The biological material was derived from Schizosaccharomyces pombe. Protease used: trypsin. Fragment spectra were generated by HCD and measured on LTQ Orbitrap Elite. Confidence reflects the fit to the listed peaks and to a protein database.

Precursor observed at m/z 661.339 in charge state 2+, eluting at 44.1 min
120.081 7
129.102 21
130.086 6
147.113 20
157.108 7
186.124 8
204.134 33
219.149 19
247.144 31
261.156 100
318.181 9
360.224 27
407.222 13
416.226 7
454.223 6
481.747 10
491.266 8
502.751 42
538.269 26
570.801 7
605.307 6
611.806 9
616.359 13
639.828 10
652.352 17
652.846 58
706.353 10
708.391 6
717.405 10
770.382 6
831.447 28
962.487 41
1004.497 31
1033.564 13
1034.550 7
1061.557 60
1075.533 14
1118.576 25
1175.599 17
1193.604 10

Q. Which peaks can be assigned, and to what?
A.
y6: 770.382
y7^2: 454.223
y8: 1004.497
y8^2: 502.751
y9: 1075.533
y9^2: 538.269
y10^2: 611.806
b2: 247.144
b3: 318.181
b6: 708.391
b10^2: 570.801
a2: 219.149
immonium F: 120.081

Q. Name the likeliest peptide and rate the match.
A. VFAPHRPSTFY, 0.99
Probably mixed in: RFVNVTNMVGGK (2+, m/z 661.36): y1 147.113, y2 204.134, y3 261.156, y4 360.224, y5 491.266, y6 605.307, b5 616.359, y7 706.353, b6 717.405, b7 831.447, b8 962.487, b9 1061.557, b10 1118.576, b11 1175.599